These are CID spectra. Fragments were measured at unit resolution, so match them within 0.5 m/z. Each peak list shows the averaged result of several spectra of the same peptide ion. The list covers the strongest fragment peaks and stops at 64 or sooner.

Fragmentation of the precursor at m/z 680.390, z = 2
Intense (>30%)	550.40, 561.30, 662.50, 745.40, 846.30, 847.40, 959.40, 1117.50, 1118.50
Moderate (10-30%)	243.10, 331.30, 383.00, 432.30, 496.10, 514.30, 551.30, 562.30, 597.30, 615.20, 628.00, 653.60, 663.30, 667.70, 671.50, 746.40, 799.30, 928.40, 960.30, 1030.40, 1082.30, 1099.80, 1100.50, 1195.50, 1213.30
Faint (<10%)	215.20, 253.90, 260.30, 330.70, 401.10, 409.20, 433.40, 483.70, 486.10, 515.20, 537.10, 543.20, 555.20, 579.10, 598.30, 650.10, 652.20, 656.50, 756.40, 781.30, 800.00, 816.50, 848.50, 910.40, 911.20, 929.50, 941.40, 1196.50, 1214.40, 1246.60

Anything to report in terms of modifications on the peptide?
Modifications to report: none.

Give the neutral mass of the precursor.
Take the m/z, subtract 1.00728, multiply what remains by 2, and you get 1358.765 Da.

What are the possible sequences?
1) IESALTALETALK	high, 99%

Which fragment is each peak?
215.20  a2
243.10  b2
260.30  y2
331.30  y3
383.00  b4-H2O
401.10  b4
432.30  y4
433.40  y4+i
486.10  a5
496.10  b5-H2O
514.30  b5
515.20  b5+i
543.20  y5-H2O
550.40  y11-H2O^2
561.30  y5
562.30  y5+i
597.30  b6-H2O
598.30  b6-H2O+i
615.20  b6
671.50  parent-H2O^2
745.40  y7
746.40  y7+i
781.30  b8-H2O
799.30  b8
846.30  y8
847.40  y8+i
910.40  b9-H2O
928.40  b9
929.50  b9+i
941.40  y9-H2O
959.40  y9
960.30  y9+i
1030.40  y10
1100.50  b11
1117.50  y11
1118.50  y11+i
1195.50  b12-H2O
1196.50  b12-H2O+i
1246.60  y12

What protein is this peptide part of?
Chaperone protein DnaK (dnaK, P0A6Y8), residues 565 to 577.

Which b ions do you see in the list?
b2, b4, b5, b6, b8, b9 and b11.

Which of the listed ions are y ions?
y2, y3, y4, y5, y7, y8, y9, y10, y11 and y12.

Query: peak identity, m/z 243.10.
m/z 243.10 is due to b2, that is, the first 2 residues (IE), charge 1+.